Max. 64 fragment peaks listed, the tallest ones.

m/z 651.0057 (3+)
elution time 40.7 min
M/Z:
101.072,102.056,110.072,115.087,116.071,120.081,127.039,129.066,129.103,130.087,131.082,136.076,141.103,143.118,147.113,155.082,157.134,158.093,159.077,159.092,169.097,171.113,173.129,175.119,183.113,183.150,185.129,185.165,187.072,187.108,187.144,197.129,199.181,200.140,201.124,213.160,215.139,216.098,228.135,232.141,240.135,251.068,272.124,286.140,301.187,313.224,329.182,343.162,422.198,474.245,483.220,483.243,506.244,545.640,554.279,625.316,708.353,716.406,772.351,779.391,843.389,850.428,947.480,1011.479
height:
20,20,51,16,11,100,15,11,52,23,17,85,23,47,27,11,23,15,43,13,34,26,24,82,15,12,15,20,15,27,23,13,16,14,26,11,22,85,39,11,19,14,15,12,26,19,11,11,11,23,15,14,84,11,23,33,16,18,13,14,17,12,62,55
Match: TGGLGDVLGGLPAAM(ox)AANGHR
Probability: 0.99
Molecular formula: C81H135N27O27S
Monoisotopic mass: 1949.9741 Da
Cleavages seen: 10 of 20
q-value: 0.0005
Identified fragments:
mz,ion
216.098,b3
506.244,y10^2+
175.119,y1
947.480,y10-CH4SO
1011.479,y10
110.072,imm(H)
159.077,b2
228.135,int(GGL)
625.316,y6
301.187,a4
554.279,y5
474.245,y10-CH4SO^2+
240.135,int(PAA)
843.389,y8
131.082,a2
708.353,y7-CH4SO
158.093,y1-NH3
272.124,int(GDV)
483.220,b6-H2O
483.243,y4
779.391,y8-CH4SO
772.351,y7
286.140,int(LGD)
850.428,y9-CH4SO
343.162,int(GLGD)
422.198,y8^2+
329.182,b4

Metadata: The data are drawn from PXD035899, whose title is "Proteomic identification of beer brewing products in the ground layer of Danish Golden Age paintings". Sample conditions: material: painting ground layer (canvas). Enzymatic digestion was performed using trypsin. Instrument used: Q Exactive HF. Fragmentation used: HCD.